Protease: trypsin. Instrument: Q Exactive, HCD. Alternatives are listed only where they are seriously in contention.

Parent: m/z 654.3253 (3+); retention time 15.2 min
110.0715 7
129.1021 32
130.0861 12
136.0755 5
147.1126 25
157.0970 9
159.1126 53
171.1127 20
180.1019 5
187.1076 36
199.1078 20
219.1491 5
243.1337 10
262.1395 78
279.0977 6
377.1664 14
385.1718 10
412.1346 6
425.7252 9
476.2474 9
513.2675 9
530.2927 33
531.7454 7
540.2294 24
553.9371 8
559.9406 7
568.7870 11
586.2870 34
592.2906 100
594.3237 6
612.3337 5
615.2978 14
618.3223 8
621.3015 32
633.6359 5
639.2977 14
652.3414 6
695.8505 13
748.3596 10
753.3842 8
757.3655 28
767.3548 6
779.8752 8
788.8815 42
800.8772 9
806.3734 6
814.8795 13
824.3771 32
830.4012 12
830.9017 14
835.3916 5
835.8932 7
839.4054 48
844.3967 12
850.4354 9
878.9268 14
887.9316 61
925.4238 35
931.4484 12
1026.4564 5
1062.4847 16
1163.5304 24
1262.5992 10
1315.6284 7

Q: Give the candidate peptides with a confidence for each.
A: {"VSPTGEKVTHTGQVYDDK": "99%"}

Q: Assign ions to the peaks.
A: y16 3+ 592.2906; y2 262.1395; y16 2+ 887.9316; a2 159.1126; y15 2+ 839.4054; y14 2+ 788.8815; b2 187.1076; y8 925.4238; y7 824.3771; y1-H2O 129.1021; y17 3+ 621.3015; y1 147.1126; y10 1163.5304; y4 540.2294; internal PT 199.1078; internal PT-CO 171.1127; y9 1062.4847; y3 377.1664; y15-H2O 2+ isotope 830.9017; y16-H2O 2+ 878.9268; y5 639.2977; y12 2+ 695.8505; y1-NH3 130.0861; y17 2+ 931.4484; y15-H2O 2+ 830.4012; y11 1262.5992; internal PTGE 385.1718; internal PTGEK 513.2675; y14-H2O 2+ 779.8752; y9 2+ 531.7454; y15 3+ 559.9406; imm. H 110.0715; y7-H2O 806.3734; y6 767.3548; internal YD 279.0977; imm. Y 136.0755; internal PTGEKV 612.3337